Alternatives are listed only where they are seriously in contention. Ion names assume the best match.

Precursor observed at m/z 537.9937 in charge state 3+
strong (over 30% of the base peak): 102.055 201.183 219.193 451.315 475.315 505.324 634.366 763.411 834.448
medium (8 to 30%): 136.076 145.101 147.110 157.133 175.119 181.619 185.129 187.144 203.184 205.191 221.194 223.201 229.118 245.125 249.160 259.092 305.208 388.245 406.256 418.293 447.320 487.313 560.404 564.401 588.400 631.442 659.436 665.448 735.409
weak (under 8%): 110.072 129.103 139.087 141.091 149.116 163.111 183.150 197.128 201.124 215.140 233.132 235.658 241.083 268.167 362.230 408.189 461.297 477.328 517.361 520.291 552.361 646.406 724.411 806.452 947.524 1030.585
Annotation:
mz,ion
451.315,y1
564.401,y2
665.448,y3
406.256,b1
505.324,b2
634.366,b3
763.411,b4
834.448,b5
947.524,b6
487.313,b2-H2O
1030.585,b7-H2O
477.328,a2
735.409,a4
806.452,a5
102.055,imm. E
305.208,cleaved tag
Plausible peptides: {"[iTRAQ8plex]-TVEEALTIK[iTRAQ8plex]": 0.99}
PTMs: an iTRAQ 8-plex tag on the N-terminus and an iTRAQ 8-plex tag on K9
Monoisotopic mass: 1610.9704 Da
Matched intensity: 46%
Backbone bonds with an ion: 8 of 8
Precursor neutral mass: 1610.959 Da
Order not fixed by the main ion series: none

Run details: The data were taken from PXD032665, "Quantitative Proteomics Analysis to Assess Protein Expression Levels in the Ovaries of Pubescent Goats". Material from Capra hircus was analysed. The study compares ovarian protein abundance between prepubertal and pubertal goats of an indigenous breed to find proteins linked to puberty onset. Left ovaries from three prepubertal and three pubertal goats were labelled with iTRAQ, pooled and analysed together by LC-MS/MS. Sample conditions: strain: Anhui white goat; material: ovary; itraq mix: prepubertal and pubertal ovaries. The proteins had been digested by trypsin. What were the spectra measured on? Q Exactive HF.